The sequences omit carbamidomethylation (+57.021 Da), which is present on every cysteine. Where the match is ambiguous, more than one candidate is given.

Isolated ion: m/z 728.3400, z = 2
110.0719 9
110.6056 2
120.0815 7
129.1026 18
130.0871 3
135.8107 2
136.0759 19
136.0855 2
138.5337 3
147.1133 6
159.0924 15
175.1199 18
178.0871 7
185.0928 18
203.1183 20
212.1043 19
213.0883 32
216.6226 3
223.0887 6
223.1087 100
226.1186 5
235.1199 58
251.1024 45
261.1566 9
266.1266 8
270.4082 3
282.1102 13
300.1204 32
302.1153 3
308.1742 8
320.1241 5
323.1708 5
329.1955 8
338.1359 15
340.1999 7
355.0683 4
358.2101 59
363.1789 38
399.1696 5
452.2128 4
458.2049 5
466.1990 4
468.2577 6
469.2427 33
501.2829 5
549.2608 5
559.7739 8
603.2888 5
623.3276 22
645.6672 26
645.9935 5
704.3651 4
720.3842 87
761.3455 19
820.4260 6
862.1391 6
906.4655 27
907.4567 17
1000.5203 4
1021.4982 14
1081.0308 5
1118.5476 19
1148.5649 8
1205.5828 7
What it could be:
- SYSPDWPHQPNK (firm, 99%)
PTMs: none
Formula: C66H90N18O20
Monoisotopic mass: 1454.6579 Da
Intensity explained: 78%
Bond coverage: 9 of 11
Taxon: Homo sapiens
Measured neutral mass: 1454.665 Da
Residues whose order the peaks leave open: S1-Y2, H8-Q9
Peak annotations: [(147.11, "y1"), (261.16, "y2"), (358.21, "y3"), (623.33, "y5"), (720.38, "y6"), (906.47, "y7"), (1021.50, "y8"), (1118.55, "y9"), (559.77, "y9++"), (1205.58, "y10"), (603.29, "y10++"), (251.10, "b2"), (338.14, "b3"), (129.10, "y1-H2O"), (130.09, "y1-NH3"), (340.20, "y3-H2O"), (468.26, "y4-H2O"), (469.24, "y4-NH3"), (320.12, "b3-H2O"), (223.11, "a2"), (185.09, "internal SP"), (212.10, "internal PN"), (213.09, "internal PD"), (226.12, "internal QP"), (235.12, "internal PH"), (266.13, "internal HQ"), (282.11, "internal SPD-H2O"), (300.12, "internal SPD"), (302.12, "internal DW"), (363.18, "internal PHQ"), (399.17, "internal PDW"), (549.26, "internal WPHQ"), (110.07, "imm(H)"), (136.08, "imm(Y)"), (159.09, "imm(W)")]

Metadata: The sample is from Homo sapiens. Protein digestion was performed with trypsin. The data were collected using HCD fragmentation.